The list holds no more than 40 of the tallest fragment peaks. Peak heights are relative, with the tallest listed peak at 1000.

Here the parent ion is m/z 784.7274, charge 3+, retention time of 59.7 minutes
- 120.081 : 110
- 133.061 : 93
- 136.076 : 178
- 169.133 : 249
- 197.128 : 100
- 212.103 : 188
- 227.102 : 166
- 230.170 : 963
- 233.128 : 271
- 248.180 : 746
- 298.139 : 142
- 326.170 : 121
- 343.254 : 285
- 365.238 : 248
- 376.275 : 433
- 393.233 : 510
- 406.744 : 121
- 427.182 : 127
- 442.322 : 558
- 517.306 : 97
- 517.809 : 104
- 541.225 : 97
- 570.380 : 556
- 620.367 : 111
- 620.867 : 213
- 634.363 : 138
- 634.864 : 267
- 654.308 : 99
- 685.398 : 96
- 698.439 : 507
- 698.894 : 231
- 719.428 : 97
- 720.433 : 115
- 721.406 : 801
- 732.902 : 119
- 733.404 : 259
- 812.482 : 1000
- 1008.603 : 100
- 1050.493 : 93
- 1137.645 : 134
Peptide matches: {"[TMT6plex]-LVQQNPVEPEAENLNSGGNN": "probable"}
Mods: a TMT 6/10/11-plex tag on the N-terminus
Calculated mass: 2351.1556 Da
Mass error: +2.0 ppm
Backbone bonds with an ion: 8 of 19
Source protein: Integrin alpha-PS3 (scb, O44386)
Residues: 1096-1115
Protein's organism: Drosophila melanogaster
Fragment annotation: 133.061 (y1+) | 230.170 (intact tag) | 298.139 (internal-PEA) | 326.170 (internal-PVE) | 343.254 (b1+) | 427.182 (internal-EPEA) | 442.322 (b2+) | 541.225 (internal-PEAEN) | 570.380 (b3+) | 654.308 (internal-PEAENL) | 698.439 (b4+) | 812.482 (b5+) | 1008.603 (b7+) | 1137.645 (b8+)

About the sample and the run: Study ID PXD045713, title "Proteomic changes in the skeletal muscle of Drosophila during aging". The sample was obtained from Drosophila melanogaster. Recorded for this sample: run type: fraction series; strain: w1118; material: thorax (skeletal muscle), male; mixed conditions: age 1 week and 8 weeks; fraction: 9. Digestion of the proteins employed trypsin. Setup: Orbitrap Fusion, HCD.